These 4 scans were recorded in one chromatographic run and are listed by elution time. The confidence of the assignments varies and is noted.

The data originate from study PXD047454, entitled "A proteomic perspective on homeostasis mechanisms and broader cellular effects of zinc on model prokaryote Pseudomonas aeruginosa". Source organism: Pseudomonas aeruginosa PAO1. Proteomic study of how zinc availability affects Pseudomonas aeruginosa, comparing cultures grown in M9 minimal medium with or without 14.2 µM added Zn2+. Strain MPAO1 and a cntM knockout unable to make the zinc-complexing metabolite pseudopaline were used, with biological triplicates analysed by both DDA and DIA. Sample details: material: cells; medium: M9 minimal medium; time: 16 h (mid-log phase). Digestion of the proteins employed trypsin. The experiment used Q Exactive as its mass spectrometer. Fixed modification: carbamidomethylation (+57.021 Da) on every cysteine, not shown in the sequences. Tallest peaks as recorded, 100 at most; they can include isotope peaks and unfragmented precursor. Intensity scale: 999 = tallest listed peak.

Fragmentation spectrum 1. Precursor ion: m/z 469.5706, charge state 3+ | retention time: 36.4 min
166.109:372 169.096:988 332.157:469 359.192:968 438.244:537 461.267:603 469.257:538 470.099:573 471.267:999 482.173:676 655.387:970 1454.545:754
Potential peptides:
1. PAYYEQKPAPDK (confidence 0.80)
Observed mass: 1405.690 Da
Interpreted peaks:
| m/z | ion |
|---|---|
| 359.192 | y3+ |
| 655.387 | y6+ |
| 169.096 | b2+ |
| 332.157 | b3+ |

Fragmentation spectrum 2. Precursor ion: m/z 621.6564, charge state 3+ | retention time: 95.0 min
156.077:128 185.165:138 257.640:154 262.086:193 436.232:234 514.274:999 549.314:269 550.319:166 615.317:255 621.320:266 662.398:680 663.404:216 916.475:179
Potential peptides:
1. HGLQLLVENDQTPQGGR as its M+1 isotope (confidence 0.90)
Observed mass: 1861.947 Da (M+1 peak)
Interpreted peaks:
| m/z | ion |
|---|---|
| 514.274 | y5+ |
| 257.640 | y5++ |
| 615.317 | y6+ |
| 436.232 | b4+ |
| 549.314 | b5+ |
| 662.398 | b6+ |
| 621.320 | precursor+++ |
| 550.319 | b5+ isotope |
| 663.404 | b6+ isotope |

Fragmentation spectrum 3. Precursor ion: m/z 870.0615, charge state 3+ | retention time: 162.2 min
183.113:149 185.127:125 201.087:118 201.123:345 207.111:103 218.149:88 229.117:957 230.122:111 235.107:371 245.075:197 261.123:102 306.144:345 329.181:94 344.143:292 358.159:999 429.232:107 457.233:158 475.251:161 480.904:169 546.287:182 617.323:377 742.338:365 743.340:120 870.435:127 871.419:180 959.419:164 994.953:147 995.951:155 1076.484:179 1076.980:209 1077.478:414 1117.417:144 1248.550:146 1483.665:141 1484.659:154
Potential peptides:
1. LDEVYAAYAEPDADFDALAAEQAK with a sodium ion in place of a proton (+21.982 Da); the site is not settled (confidence 0.40)
Observed mass: 2607.163 Da
Interpreted peaks:
| m/z | ion |
|---|---|
| 218.149 | y2+ |
| 475.251 | y4+ |
| 546.287 | y5+ |
| 617.323 | y6+ |
| 1483.665 | y14+ |
| 742.338 | y14++ |
| 959.419 | y18++ |
| 994.953 | y19++ |
| 1076.484 | y20++ |
| 229.117 | b2+ |
| 358.159 | b3+ |
| 457.233 | b4+ |
| 329.181 | y3-NH3+ |
| 201.123 | a2+ |
| 429.232 | a4+ |
| 185.127 | int. AL |
| 201.087 | int. AE |
| 207.111 | int. YA-CO |
| 235.107 | int. YA |
| 245.075 | int. DE |
| 306.144 | int. YAA |
| 344.143 | int. DEV |
| 230.122 | b2+ isotope |
| 1076.980 | y20++ isotope |
| 1077.478 | y20++ 2nd isotope |
| 1484.659 | y14+ isotope |

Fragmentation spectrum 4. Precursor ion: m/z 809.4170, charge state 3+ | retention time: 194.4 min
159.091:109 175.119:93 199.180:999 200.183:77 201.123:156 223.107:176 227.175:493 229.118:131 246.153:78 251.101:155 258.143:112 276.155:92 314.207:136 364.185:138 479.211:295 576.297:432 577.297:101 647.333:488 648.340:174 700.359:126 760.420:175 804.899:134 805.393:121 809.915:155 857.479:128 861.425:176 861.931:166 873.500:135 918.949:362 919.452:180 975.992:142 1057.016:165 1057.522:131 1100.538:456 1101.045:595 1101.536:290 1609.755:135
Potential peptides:
1. ILSYLDIAQQEGAELLAGGSVEK with a sodium ion in place of a proton (+21.982 Da); the site is not settled (confidence 0.40)
Observed mass: 2425.229 Da
Interpreted peaks:
| m/z | ion |
|---|---|
| 276.155 | y2+ |
| 576.297 | y6+ |
| 647.333 | y7+ |
| 760.420 | y8+ |
| 873.500 | y9+ |
| 804.899 | y16++ |
| 861.425 | y17++ |
| 918.949 | y18++ |
| 1057.016 | y20++ |
| 1100.538 | y21++ |
| 227.175 | b2+ |
| 314.207 | b3+ |
| 258.143 | y2-H2O+ |
| 199.180 | a2+ |
| 201.123 | int. LS |
| 223.107 | int. SY-CO |
| 229.118 | int. LD |
| 251.101 | int. SY |
| 364.185 | int. LSY |
| 479.211 | int. SYLD |
| 200.183 | a2+ isotope |
| 577.297 | y6+ isotope |
| 648.340 | y7+ isotope |
| 805.393 | y16++ isotope |
| 861.931 | y17++ isotope |
| 919.452 | y18++ isotope |
| 1057.522 | y20++ isotope |
| 1101.045 | y21++ isotope |